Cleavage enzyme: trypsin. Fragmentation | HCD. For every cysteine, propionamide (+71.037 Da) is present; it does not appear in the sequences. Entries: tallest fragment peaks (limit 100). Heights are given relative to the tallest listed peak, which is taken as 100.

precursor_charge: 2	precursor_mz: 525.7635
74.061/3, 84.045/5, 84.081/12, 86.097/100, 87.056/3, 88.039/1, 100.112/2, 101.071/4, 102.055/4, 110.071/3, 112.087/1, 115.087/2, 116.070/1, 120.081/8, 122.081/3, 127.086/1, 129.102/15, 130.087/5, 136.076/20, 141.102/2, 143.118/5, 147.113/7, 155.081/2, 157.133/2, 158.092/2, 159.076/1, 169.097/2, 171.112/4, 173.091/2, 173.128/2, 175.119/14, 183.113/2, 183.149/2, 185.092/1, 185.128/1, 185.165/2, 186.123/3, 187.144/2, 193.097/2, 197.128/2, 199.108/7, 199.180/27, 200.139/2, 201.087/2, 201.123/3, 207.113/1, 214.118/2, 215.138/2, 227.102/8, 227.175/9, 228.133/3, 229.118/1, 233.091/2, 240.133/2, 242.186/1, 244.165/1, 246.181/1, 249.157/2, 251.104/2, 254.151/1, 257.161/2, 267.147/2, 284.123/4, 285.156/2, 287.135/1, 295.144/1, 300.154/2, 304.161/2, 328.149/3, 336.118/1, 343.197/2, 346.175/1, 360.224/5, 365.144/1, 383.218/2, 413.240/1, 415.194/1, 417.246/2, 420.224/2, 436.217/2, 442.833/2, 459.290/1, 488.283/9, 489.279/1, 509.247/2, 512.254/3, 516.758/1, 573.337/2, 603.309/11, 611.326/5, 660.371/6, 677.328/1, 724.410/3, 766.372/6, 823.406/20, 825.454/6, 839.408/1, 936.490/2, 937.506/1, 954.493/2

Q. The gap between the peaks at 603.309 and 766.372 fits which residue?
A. The match is tyrosine (Y): gap 163.063, residue mass 163.063.

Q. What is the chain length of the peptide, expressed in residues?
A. The peptide has 10 residues.

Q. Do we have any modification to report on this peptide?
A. The answer is no.

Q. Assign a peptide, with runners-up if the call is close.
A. GGLGYDAIER
Confidence in the match: very strong

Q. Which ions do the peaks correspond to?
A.
* 84.045 = imm. E-H2O
* 86.097 = imm. L/I
* 87.056 = a2+
* 88.039 = imm. D
* 102.055 = imm. E
* 112.087 = imm. R-NH3
* 136.076 = imm. Y
* 143.118 = internal GL-CO
* 157.133 = internal AI-CO
* 158.092 = y1-NH3+
* 171.112 = internal GL
* 175.119 = y1+
* 185.128 = internal AI
* 200.139 = a3+
* 228.133 = b3+
* 257.161 = a4+
* 267.147 = b4-H2O+
* 285.156 = b4+
* 287.135 = y2-NH3+
* 300.154 = internal DAI
* 304.161 = y2+
* 336.118 = internal GYD
* 417.246 = y3+
* 488.283 = y4+
* 516.758 = parent-H2O++
* 603.309 = y5+
* 766.372 = y6+
* 823.406 = y7+
* 936.490 = y8+

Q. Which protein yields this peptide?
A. DUF6816 domain-containing protein (PANT1444_LOCUS11322, A0A7S0EST6, Phaeocystis antarctica), residues 164 to 173.